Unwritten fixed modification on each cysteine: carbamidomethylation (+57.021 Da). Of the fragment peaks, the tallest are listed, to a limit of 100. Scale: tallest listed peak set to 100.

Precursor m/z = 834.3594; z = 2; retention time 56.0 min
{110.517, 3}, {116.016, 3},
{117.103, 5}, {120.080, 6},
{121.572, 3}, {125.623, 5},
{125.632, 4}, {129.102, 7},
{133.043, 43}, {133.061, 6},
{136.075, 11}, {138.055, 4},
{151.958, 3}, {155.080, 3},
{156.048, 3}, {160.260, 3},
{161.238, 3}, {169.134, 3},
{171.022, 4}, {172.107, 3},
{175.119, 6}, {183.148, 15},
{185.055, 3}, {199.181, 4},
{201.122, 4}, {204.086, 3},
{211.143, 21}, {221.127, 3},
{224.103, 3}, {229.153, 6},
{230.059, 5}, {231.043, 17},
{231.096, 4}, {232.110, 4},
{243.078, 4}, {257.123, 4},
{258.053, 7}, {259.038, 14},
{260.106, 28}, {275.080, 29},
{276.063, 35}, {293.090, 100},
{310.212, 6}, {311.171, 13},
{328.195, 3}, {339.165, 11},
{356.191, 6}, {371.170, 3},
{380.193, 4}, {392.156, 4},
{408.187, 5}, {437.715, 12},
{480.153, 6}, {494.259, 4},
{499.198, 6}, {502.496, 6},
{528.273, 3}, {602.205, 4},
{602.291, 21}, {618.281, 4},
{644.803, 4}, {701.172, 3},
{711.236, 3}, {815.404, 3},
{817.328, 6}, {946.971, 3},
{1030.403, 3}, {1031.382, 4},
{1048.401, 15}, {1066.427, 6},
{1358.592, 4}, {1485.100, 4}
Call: QAGVCFGDSGSPLVCN (90%)
Molecular formula: C68H106N20O25S2 | Share of listed intensity explained: 51% | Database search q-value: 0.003 | From protein: Neutrophil elastase (ELANE, P08246) | Precursor neutral mass: 1666.704 Da | Residues whose order the peaks leave open: Q1-G3, C5-S11, P12-L13
Peak identities: imm. F 120.08; imm. C(cam) 133.04; y1 133.06; a2 172.11; b3 257.12; y2-H2O 275.08; y2-NH3 276.06; y2 293.09; PLV internal 310.21; a4 328.20; b4-NH3 339.17; b4 356.19; y3 392.16; CFGD internal 480.15; b5-NH3 499.20; y5 602.29; b8-H2O 817.33; b11-H2O 1048.40; b11 1066.43; b14-NH3 1358.59

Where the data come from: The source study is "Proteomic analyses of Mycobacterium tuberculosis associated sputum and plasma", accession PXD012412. The study covers Mycobacterium tuberculosis and Homo sapiens. Proteomic survey of sputum and blood plasma from people with active tuberculosis, latent tuberculosis and healthy individuals, aiming to find biomarkers that distinguish infection outcomes. Recorded for this sample: extract: FASP tryptic digest. Cleaved with trypsin. Instrument used: Q Exactive. Fragmentation used: HCD.